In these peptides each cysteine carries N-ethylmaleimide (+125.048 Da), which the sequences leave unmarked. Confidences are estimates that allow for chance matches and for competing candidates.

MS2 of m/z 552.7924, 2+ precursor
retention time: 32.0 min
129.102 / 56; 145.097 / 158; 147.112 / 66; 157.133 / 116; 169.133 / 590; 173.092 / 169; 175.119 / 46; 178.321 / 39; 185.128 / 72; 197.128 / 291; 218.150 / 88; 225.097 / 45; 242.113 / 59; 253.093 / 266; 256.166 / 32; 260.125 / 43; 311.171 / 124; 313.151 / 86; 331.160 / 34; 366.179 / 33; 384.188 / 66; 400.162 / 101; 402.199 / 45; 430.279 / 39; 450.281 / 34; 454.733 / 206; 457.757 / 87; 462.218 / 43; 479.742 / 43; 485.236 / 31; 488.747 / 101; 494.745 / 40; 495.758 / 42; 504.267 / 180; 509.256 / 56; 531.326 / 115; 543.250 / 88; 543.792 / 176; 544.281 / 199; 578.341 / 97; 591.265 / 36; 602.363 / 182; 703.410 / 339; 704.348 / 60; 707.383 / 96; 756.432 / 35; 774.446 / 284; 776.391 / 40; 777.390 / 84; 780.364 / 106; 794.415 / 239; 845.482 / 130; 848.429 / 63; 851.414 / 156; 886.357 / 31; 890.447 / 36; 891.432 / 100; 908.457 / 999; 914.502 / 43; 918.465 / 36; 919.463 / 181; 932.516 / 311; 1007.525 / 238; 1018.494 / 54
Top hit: PVNSEQFRK [very high, 99%]
Elemental formula: C48H77N15O15
Monoisotopic mass: 1103.5724 Da
Mass error: -1.9 ppm
Matched intensity: 48%
Backbone bonds with an ion: 7 of 8
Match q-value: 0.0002
Measured neutral mass: 1103.570 Da
Residues whose order the peaks leave open: F7-R8
Interpreted peaks: {"129.102": "y1-H2O", "147.112": "y1", "169.133": "a2", "197.128": "b2", "311.171": "b3", "450.281": "y3", "454.733": "y7++", "479.742": "b8++", "495.758": "y8-NH3++", "504.267": "y8++", "543.792": "parent-H2O++", "544.281": "parent-NH3++", "578.341": "y4", "707.383": "y5", "777.390": "y6-NH3", "794.415": "y6", "890.447": "y7-H2O", "891.432": "y7-NH3", "908.457": "y7", "1007.525": "y8"}

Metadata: The study covers Yarrowia lipolytica and Rhodotorula toruloides. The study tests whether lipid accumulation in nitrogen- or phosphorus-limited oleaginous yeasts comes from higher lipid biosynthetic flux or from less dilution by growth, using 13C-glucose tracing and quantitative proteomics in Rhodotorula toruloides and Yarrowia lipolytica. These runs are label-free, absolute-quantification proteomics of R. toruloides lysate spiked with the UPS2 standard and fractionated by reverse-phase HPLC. Recorded for this sample: strain: IFO0880; material: cells; method: label-free data-dependent acquisition, Orbitrap Fusion Lumos. Proteolysis: trypsin. Fragmentation was carried out by HCD.